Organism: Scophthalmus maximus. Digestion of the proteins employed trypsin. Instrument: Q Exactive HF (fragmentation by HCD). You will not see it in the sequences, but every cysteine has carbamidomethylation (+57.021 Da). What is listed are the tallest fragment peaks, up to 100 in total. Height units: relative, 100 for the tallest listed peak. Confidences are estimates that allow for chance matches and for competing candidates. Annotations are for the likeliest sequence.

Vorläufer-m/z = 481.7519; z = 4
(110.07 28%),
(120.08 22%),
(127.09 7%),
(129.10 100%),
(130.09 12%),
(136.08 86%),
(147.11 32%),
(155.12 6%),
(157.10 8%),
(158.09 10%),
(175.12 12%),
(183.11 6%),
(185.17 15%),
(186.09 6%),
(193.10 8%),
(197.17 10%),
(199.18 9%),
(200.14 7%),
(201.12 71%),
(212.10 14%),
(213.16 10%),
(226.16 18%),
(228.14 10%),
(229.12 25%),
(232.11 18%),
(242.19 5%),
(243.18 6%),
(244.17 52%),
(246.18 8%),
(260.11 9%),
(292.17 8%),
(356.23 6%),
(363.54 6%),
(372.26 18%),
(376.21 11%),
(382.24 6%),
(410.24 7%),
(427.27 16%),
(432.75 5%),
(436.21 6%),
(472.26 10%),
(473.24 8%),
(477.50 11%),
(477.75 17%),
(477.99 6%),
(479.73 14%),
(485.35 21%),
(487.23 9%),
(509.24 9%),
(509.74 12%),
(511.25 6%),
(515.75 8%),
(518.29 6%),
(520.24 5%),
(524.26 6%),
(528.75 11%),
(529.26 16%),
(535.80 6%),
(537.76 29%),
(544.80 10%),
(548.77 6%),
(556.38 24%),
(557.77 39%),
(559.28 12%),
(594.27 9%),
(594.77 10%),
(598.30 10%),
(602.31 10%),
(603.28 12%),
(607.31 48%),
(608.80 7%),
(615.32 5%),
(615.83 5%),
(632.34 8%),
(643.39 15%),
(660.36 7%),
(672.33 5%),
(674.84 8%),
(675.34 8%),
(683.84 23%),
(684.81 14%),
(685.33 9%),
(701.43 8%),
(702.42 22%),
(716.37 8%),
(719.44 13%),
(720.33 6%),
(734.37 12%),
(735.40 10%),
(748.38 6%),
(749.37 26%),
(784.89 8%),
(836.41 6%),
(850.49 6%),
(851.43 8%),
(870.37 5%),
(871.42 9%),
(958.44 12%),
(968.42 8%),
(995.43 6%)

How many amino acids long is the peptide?
16 residues.

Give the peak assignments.
110.07 = Imm-H, 129.10 = y1-H2O, 130.09 = y1-NH3, 136.08 = Imm-Y, 147.11 = y1, 158.09 = internal NA-CO, 186.09 = internal NA, 200.14 = internal IN-CO, 226.16 = y2-H2O, 228.14 = internal IN, 242.19 = b2, 243.18 = y4++, 244.17 = y2, 356.23 = b3, 363.54 = y9+++, 372.26 = y3, 410.24 = b4-NH3, 427.27 = b4, 477.50 = precursor-NH3++++, 477.75 = precursor-NH3++++ isotope, 477.99 = precursor-NH3++++ 2nd isotope, 485.35 = y4, 487.23 = b8++, 528.75 = b9-H2O++, 535.80 = y9-H2O++, 537.76 = b9++, 544.80 = y9++, 556.38 = y5, 594.27 = b10-H2O++, 594.77 = b10-NH3++, 602.31 = y10++, 603.28 = b10++, 674.84 = y11-H2O++, 675.34 = y11-NH3++, 683.84 = y11++, 684.81 = b11++, 702.42 = y6-NH3, 719.44 = y6, 720.33 = b12++, 749.37 = y12++, 784.89 = y13++, 836.41 = b7, 850.49 = y7

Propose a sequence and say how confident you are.
1) KINAMYDHTMYALKPK - confident, 99%

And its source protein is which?
Flavin-containing monooxygenase (SMAX5B_017607, A0A2U9C3Z0), residues 547 to 562; number of other genes with the same peptide: 2.